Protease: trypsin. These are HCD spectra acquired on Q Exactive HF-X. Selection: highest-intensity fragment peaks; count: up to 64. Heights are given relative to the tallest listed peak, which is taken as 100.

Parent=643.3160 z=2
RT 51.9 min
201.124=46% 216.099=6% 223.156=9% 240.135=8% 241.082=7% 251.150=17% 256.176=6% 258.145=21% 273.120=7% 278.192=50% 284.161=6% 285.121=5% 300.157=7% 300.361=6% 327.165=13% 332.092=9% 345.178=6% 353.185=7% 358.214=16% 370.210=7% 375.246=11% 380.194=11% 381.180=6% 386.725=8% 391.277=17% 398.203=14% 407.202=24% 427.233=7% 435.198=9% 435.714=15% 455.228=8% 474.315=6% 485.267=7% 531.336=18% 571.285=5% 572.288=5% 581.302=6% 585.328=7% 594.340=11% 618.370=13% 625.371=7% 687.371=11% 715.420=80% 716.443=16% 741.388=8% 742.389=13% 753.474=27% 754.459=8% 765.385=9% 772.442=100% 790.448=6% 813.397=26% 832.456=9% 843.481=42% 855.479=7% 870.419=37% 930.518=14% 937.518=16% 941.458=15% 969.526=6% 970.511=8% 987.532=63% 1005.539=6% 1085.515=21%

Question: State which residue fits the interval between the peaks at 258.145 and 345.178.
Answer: gap=87.033; residue=serine (S); residue mass=87.032

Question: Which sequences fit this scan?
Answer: SLGSAGPSGT(ph)LPR(+6), probability 0.95

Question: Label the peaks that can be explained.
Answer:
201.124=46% [b2] 216.099=6% [GSA internal] 223.156=9% [n/a] 240.135=8% [b3-H2O] 241.082=7% [n/a] 251.150=17% [n/a] 256.176=6% [n/a] 258.145=21% [b3] 273.120=7% [GSAG internal] 278.192=50% [y2] 284.161=6% [n/a] 285.121=5% [n/a] 300.157=7% [n/a] 300.361=6% [n/a] 327.165=13% [b4-H2O] 332.092=9% [n/a] 345.178=6% [b4] 353.185=7% [n/a] 358.214=16% [y7-H3PO4++] 370.210=7% [n/a] 375.246=11% [n/a] 380.194=11% [n/a] 381.180=6% [n/a] 386.725=8% [y8-H3PO4++] 391.277=17% [y3] 398.203=14% [b5-H2O] 407.202=24% [y7++] 427.233=7% [n/a] 435.198=9% [n/a] 435.714=15% [y8++] 455.228=8% [b6-H2O] 474.315=6% [y4-H3PO4] 485.267=7% [n/a] 531.336=18% [y5-H3PO4] 571.285=5% [n/a] 572.288=5% [y4] 581.302=6% [n/a] 585.328=7% [n/a] 594.340=11% [n/a] 618.370=13% [y6-H3PO4] 625.371=7% [n/a] 687.371=11% [n/a] 715.420=80% [y7-H3PO4] 716.443=16% [n/a] 741.388=8% [n/a] 742.389=13% [n/a] 753.474=27% [n/a] 754.459=8% [n/a] 765.385=9% [n/a] 772.442=100% [y8-H3PO4] 790.448=6% [n/a] 813.397=26% [y7] 832.456=9% [n/a] 843.481=42% [y9-H3PO4] 855.479=7% [n/a] 870.419=37% [y8] 930.518=14% [y10-H3PO4] 937.518=16% [n/a] 941.458=15% [y9] 969.526=6% [n/a] 970.511=8% [n/a] 987.532=63% [y11-H3PO4] 1005.539=6% [n/a] 1085.515=21% [y11]

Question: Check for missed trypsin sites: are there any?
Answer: None present.